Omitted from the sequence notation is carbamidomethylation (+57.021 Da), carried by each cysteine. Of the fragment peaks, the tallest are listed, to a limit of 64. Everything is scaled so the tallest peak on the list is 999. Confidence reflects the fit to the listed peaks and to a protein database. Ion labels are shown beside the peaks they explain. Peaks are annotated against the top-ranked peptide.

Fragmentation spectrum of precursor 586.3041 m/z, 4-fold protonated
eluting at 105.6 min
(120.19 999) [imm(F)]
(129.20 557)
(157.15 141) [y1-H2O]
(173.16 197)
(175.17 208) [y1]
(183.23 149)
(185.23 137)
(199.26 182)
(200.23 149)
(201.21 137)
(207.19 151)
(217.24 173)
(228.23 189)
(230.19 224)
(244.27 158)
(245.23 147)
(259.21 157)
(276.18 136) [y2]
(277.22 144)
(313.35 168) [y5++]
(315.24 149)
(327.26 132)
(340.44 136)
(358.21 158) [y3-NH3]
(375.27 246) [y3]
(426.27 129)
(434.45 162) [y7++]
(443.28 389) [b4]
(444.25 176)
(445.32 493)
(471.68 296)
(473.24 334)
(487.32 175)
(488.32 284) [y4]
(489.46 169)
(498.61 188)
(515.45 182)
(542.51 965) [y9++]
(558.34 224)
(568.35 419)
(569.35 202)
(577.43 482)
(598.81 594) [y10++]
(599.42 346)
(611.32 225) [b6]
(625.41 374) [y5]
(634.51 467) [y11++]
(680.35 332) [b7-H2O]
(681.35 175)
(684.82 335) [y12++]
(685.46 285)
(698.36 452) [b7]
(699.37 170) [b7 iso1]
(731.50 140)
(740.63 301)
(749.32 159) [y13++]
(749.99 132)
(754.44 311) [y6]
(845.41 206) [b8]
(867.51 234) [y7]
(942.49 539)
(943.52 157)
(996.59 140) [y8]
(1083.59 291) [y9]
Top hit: KNEAPASFETALSELEHIVTR [almost certain]
Mods: none | Theoretical neutral mass: 2341.1914 Da | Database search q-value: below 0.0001 | Residues whose order the peaks leave open: K1-A4, P5-A6

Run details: The sample: organism: Salmonella enterica serovar Typhimurium; material: cells; medium: M9CA medium with glucose. The peptides come from proteins digested with trypsin. Which instrument? Orbitrap Fusion Lumos. MS2 resolution: low (0.5 m/z tolerance).